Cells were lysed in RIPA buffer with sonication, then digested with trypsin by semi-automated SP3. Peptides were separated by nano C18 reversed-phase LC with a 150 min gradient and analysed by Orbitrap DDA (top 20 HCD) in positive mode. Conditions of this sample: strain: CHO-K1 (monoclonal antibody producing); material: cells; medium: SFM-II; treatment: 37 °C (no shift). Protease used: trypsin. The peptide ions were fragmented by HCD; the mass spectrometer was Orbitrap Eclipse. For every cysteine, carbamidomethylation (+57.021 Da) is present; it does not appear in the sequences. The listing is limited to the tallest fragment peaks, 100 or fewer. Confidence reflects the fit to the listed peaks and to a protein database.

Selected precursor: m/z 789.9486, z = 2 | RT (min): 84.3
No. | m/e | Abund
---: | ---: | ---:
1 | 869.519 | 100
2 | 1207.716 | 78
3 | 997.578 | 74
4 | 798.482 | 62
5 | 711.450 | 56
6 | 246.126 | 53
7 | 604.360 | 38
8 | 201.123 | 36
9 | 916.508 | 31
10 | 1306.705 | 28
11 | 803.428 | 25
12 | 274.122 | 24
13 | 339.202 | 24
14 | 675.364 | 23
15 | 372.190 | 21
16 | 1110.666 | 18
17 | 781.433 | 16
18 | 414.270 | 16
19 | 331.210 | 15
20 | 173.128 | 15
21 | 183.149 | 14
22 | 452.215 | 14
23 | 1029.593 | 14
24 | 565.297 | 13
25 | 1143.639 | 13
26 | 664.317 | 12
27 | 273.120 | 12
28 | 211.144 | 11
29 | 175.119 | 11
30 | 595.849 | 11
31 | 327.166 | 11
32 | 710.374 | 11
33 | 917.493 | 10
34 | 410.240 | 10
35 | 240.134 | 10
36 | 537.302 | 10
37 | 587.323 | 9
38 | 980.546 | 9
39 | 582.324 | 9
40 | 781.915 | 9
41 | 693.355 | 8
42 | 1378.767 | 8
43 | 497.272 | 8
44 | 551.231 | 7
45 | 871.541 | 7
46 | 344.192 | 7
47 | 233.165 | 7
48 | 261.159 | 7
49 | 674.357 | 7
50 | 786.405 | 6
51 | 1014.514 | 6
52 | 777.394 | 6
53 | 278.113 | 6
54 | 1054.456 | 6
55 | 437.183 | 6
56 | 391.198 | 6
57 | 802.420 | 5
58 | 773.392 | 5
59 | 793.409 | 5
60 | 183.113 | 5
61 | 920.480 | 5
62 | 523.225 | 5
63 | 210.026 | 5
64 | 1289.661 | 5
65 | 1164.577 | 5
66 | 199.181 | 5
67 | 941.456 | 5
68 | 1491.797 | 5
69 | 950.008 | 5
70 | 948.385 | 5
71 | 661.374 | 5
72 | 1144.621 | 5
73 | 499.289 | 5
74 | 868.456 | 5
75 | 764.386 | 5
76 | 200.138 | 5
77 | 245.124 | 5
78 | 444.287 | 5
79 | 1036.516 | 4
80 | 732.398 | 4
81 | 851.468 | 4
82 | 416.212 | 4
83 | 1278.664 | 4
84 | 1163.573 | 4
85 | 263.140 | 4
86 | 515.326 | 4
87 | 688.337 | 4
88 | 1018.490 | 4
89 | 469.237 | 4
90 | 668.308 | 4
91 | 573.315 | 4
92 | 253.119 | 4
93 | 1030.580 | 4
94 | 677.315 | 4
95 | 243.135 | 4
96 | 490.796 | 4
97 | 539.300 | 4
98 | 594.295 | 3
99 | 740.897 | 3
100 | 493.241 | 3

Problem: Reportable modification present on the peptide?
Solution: No, none to report.

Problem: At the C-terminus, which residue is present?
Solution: R (arginine).

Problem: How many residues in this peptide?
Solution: 16 residues long.

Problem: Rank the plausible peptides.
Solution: VTGNPLQASPVALGVR
Conf.: almost certain, 99%

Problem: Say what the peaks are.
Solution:
- a2, 173.128
- y1, 175.119
- b2-H2O, 183.113
- int. PL-CO, 183.149
- b2, 201.123
- int. PL, 211.144
- b3-H2O, 240.134
- int. TGN, 273.120
- y3, 331.210
- int. PLQ, 339.202
- a4, 344.192
- b4, 372.190
- int. PLQA, 410.240
- y4, 444.287
- b5-NH3, 452.215
- b5, 469.237
- int. PLQAS, 497.272
- y10++, 499.289
- y5, 515.326
- b6-NH3, 565.297
- b6, 582.324
- y12-NH3++, 595.849
- y12++, 604.360
- y13++, 661.374
- b7-NH3, 693.355
- b7, 710.374
- y7, 711.450
- b8-NH3, 764.386
- b8, 781.433
- y8, 798.482
- b9, 868.456
- y9, 869.519
- y10-NH3, 980.546
- y10, 997.578
- y11, 1110.666
- y12, 1207.716
- y14, 1378.767
Looks chimeric with: CIYNLLQSSSPAVK (2+, m/z 790.41): b2 274.122, y4 414.270, b3 437.183, b4 551.231, y7 675.364, b6 777.394, y8 803.428, y9 916.508, y10 1029.593, y11 1143.639, y12 1306.705